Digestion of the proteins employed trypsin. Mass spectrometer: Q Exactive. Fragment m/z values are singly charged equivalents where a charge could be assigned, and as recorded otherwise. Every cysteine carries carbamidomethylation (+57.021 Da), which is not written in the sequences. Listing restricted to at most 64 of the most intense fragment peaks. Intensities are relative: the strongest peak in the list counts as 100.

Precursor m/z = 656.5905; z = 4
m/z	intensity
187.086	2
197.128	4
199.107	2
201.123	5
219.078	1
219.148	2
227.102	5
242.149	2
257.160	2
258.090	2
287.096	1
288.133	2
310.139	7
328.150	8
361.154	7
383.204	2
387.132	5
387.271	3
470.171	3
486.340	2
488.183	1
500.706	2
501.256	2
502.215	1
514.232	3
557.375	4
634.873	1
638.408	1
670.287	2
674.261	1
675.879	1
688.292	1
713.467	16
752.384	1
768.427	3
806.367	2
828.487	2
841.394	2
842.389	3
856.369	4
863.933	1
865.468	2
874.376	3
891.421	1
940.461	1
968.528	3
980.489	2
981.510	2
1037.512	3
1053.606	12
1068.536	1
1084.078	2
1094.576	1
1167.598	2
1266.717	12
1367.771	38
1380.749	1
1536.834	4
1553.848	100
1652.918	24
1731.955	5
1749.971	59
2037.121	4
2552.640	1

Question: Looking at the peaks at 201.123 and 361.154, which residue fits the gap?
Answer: A residue mass of 160.031, that of cysteine (C) with carbamidomethylation, matches the observed gap of 160.031.

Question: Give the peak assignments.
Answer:
* 197.128 = internal-PV
* 199.107 = internal-PE-CO
* 201.123 = b2
* 227.102 = internal-PE
* 257.160 = y2-NH3
* 258.090 = internal-CP
* 288.133 = internal-TW
* 310.139 = internal-PET-H2O
* 328.150 = internal-PET
* 361.154 = b3
* 383.204 = internal-WPV
* 387.132 = internal-CPE
* 387.271 = y3
* 486.340 = y4
* 488.183 = internal-CPET
* 501.256 = internal-WTGR
* 514.232 = internal-PETW
* 557.375 = y5
* 670.287 = b6-H2O
* 675.879 = y13-NH3++
* 688.292 = b6
* 713.467 = y7
* 768.427 = y14-H2O++
* 828.487 = y8
* 856.369 = b7-H2O
* 874.376 = b7
* 968.528 = y17++
* 1053.606 = y10
* 1266.717 = y12
* 1367.771 = y13
* 1536.834 = y14-NH3
* 1553.848 = y14
* 1652.918 = y15
* 1731.955 = y16-H2O
* 1749.971 = y16

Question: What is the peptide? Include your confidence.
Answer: SLCPETWPVWTGRPQDGVAVLVR [0.99]

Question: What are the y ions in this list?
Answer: y3, y4, y5, y7, y8, y10, y12, y13, y14, y15, y16 and y17.

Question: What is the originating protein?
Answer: Unconventional myosin-Ic (Myo1c, Q63355), residues 658 to 680.

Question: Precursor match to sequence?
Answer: Expected m/z 656.5917; deviation -1.8 ppm.